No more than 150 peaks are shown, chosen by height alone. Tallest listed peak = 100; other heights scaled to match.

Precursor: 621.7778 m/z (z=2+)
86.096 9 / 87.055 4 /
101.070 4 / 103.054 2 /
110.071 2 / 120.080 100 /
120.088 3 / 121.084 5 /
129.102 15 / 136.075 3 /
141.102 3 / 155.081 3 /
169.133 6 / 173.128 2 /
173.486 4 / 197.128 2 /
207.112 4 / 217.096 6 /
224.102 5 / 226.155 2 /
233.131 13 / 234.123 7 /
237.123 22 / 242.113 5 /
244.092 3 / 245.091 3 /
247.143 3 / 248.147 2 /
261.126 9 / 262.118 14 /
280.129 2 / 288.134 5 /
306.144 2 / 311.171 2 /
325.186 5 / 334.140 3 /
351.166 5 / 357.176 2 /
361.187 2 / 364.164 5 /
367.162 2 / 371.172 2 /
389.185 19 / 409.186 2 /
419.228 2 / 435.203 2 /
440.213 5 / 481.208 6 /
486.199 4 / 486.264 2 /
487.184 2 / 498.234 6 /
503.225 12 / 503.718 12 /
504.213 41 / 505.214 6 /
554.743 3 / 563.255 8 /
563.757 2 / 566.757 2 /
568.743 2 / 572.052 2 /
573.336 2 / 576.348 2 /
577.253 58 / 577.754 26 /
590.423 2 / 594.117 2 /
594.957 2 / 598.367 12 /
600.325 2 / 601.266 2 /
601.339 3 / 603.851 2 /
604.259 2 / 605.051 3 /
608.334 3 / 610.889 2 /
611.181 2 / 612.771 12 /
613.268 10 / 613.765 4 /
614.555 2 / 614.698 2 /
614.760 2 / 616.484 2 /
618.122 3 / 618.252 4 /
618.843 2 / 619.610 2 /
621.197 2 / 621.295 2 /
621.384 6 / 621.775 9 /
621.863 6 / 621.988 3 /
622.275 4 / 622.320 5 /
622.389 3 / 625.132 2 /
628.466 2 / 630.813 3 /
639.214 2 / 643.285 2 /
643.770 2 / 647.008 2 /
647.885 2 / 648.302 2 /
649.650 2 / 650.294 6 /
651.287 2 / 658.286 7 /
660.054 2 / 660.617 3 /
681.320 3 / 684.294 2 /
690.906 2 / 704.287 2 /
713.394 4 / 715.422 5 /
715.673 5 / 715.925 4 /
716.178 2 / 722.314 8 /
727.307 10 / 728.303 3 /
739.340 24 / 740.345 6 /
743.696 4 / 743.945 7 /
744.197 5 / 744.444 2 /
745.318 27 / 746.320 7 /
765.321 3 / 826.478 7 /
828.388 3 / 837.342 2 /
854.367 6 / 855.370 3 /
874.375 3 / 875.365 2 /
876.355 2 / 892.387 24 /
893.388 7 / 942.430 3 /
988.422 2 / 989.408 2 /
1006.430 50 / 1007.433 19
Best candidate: M[+15.9949]LQDPGSFNFA
Probability correct: 0.99
Also possible: n/a
Modified residues: oxidation on M1
Backbone bonds with an ion: 8 of 10
Protein match: Supervillin (SVIL, O95425)
Position in protein: 1990-2000
Species: Homo sapiens
Measured neutral mass: 1241.541 Da
Stretches of unproven order: M1-L2, F10-A11
Fragment assignments: 86.096 is imm L/I; 87.055 is imm N; 101.070 is imm Q; 120.080 is imm F; 121.084 is imm F isotope; 155.081 is int PG; 197.128 is b2-CH4SO; 224.102 is int PGS-H2O; 233.131 is a2; 234.123 is int FN-CO; 237.123 is y2; 242.113 is int PGS; 244.092 is int QD; 261.126 is b2; 262.118 is int FN; 325.186 is b3-CH4SO; 334.140 is y3-NH3; 351.166 is y3; 357.176 is int LQD; 361.187 is a3; 371.172 is b3-H2O; 389.185 is b3; 409.186 is int FNF; 440.213 is b4-CH4SO; 481.208 is y4-NH3; 486.199 is b4-H2O; 487.184 is b4-NH3; 498.234 is y4; 503.225 is int PGSFN; 504.213 is b4; 505.214 is b4 isotope; 601.266 is b5; 612.771 is prec-H2O^2; 613.268 is prec-H2O^2 isotope; 613.765 is prec-H2O^2 2nd isotope; 621.775 is prec^2; 622.275 is prec^2 isotope; 650.294 is int PGSFNF; 658.286 is b6; 681.320 is b7-CH4SO; 722.314 is y7-NH3; 727.307 is b7-H2O; 739.340 is y7; 740.345 is y7 isotope; 745.318 is b7; 746.320 is b7 isotope; 828.388 is b8-CH4SO; 837.342 is y8-NH3; 854.367 is y8; 855.370 is y8 isotope; 874.375 is b8-H2O; 875.365 is b8-NH3; 892.387 is b8; 893.388 is b8 isotope; 942.430 is b9-CH4SO; 988.422 is b9-H2O; 989.408 is b9-NH3; 1006.430 is b9; 1007.433 is b9 isotope

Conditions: The sample is from Homo sapiens. Sample details: run type: fraction series; strain: SK-N-MC expressing HLA-A*02:01; material: cells; health: Ewing sarcoma; treatment: interferon gamma; dose: 100 IU/mL; time: 24 h; extract: HLA class I peptides (bb7.2 immunoprecipitation); fraction: 3. No protease digestion was performed before the peptides were measured. Acquired on Orbitrap Fusion with HCD.